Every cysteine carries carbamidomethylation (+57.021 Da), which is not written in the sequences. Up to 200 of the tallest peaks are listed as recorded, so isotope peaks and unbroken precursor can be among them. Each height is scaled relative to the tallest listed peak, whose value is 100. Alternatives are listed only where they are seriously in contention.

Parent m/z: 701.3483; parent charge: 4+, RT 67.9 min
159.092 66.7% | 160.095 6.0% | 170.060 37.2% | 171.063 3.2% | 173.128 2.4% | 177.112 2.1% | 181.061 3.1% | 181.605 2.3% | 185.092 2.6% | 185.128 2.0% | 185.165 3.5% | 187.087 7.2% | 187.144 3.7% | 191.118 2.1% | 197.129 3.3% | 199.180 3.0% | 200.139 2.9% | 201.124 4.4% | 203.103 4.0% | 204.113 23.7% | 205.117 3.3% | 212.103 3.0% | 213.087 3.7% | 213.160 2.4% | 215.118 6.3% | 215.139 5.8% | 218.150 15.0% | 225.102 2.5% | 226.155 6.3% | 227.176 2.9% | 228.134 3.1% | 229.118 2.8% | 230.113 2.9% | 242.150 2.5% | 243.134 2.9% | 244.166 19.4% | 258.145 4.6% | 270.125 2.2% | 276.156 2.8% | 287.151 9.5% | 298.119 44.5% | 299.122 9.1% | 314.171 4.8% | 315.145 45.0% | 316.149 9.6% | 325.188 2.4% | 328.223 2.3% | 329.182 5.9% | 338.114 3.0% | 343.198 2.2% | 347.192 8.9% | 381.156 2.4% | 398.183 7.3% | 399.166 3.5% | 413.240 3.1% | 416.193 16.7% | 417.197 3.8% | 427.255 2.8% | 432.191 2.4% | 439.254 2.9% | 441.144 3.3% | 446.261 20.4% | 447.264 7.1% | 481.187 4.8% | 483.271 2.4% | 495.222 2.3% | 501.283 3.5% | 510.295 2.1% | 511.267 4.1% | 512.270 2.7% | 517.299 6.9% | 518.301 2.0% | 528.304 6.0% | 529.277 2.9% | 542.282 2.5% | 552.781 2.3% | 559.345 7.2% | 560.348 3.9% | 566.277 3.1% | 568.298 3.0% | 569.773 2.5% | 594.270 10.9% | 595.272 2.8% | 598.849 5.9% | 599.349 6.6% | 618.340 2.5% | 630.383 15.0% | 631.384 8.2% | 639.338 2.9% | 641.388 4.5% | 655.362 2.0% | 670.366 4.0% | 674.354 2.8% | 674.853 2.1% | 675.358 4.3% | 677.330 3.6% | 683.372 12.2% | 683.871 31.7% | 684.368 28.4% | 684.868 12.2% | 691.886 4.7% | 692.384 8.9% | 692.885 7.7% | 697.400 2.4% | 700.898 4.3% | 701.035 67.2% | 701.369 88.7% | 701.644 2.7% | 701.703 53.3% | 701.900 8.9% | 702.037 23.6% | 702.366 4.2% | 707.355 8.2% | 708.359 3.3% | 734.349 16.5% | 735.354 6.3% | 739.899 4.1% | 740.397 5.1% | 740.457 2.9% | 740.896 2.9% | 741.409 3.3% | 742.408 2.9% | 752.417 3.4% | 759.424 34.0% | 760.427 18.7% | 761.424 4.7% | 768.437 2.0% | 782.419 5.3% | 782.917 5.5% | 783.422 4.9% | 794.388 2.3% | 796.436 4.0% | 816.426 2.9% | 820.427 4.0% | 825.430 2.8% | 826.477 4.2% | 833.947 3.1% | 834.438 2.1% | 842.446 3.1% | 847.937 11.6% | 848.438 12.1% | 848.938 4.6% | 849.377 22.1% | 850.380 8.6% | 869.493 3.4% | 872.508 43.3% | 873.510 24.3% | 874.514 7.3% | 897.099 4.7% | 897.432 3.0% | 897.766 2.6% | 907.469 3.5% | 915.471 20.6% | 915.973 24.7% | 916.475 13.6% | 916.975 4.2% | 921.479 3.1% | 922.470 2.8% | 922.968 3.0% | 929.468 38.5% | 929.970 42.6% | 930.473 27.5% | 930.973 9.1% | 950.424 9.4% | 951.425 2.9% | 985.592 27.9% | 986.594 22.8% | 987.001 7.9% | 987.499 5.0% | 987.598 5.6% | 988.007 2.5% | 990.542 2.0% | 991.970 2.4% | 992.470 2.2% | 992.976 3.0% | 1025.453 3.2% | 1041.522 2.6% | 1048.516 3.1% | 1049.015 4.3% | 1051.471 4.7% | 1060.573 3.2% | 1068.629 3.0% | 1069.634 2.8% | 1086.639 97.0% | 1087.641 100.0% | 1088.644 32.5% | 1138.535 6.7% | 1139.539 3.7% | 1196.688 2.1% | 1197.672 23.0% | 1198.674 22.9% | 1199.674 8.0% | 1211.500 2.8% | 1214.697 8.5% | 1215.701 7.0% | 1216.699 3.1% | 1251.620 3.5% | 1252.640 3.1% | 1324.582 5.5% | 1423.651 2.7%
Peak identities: 215.118: y4-NH3^2, 258.145: y2-H2O, 276.156: y2, 446.261: y4, 447.264: y4 iso1, 517.299: y5, 518.301: y5 iso1, 566.277: a5, 569.773: b10^2, 594.270: b5, 595.272: b5 iso1, 677.330: y6, 707.355: b6, 708.359: b6 iso1, 734.349: y7, 735.354: y7 iso1, 739.899: b13^2, 740.397: b13^2 iso1, 740.896: b13^2 iso2, 796.436: b14^2, 849.377: y8, 850.380: y8 iso1, 897.099: y24^3, 897.432: y24^3 iso1, 897.766: y24^3 iso2, 907.469: b8, 950.424: y9, 951.425: y9 iso1, 991.970: y18^2, 992.470: y18^2 iso1, 992.976: y18^2 iso2, 1048.516: y19^2, 1049.015: y19^2 iso1, 1051.471: y10, 1138.535: b10, 1139.539: b10 iso1, 1211.500: y11, 1251.620: b11, 1324.582: y12, 1423.651: y13
Hits:
1) LPDMHILSCALKVLCTTDGCAGIEK (fairly high, 90%)
Molecular formula: C118H200N32O38S4
Monoisotopic mass: 2801.3584 Da
Precursor error: +2.0 ppm
Explained intensity: 11%
Cleavages seen: 18 of 24
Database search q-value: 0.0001
Protein: Acyl-coenzyme A oxidase (Acox57D-d, Q9W2G8)
Residues: 387-411
Protein's organism: Drosophila melanogaster
Likely co-fragmented peptide: WQTLIEAIVEAK, 2+, precursor 700.89. Ions: 218.150: y2, 315.145: b2, 347.192: y3, 416.193: b3, 529.277: b4, 559.345: y5, 630.383: y6, 759.424: y7, 842.446: b7, 872.508: y8, 985.592: y9, 1086.639: y10, 1214.697: y11

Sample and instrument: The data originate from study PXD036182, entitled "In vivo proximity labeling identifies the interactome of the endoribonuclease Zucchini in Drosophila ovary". The sample is from Drosophila melanogaster. The sample: material: ovary; genotype: transgenic Zucchini-TurboID; treatment: bait: Zucchini-TurboID; extract: streptavidin-enriched biotinylated peptides. Enzyme: trypsin. MS/MS on Orbitrap Eclipse, fragmentation by HCD.